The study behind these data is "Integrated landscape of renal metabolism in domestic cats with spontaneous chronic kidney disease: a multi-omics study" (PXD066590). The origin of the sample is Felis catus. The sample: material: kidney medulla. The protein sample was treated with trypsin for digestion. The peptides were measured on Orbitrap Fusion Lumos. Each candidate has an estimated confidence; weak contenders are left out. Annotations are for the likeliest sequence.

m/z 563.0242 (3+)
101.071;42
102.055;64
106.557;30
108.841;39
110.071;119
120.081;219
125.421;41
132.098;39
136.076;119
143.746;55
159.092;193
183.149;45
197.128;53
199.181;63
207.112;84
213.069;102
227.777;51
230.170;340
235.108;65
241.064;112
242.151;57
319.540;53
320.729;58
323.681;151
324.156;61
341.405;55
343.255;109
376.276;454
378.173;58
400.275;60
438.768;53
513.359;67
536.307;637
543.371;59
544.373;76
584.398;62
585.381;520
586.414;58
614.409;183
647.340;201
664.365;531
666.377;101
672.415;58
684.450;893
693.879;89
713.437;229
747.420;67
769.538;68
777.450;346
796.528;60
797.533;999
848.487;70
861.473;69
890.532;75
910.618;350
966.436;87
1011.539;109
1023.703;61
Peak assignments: b5+ = 797.533 | b4+ = 684.450 | y2+ = 536.307 | y3+ = 664.365 | b3+ = 585.381 | y1+ = 376.276 | b6+ = 910.618 | y4+ = 777.450 | intact tag = 230.170 | y3-NH3+ = 647.340 | b1+ = 343.255 | y5+ = 890.532 | a5+ = 769.538 | immonium E = 102.055 | b7+ = 1023.703 | LQ internal = 242.151 | immonium Q = 101.071
Rank 1: [TMT6plex]-LLEVIILQC[Carbamidomethyl]K[TMT6plex], confident, 99%
Modified residues: a TMT 6/10/11-plex tag on the N-terminus, carbamidomethylation on C9 and a TMT 6/10/11-plex tag on K10
Chemical formula: C72[13C]8H141N15[15N]2O19S
Calculated mass: 1686.0519 Da
Bond coverage: 8 of 9
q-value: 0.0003
Organism: Felis catus
Neutral mass: 1686.051 Da
Residues the ladder does not order: L2-E3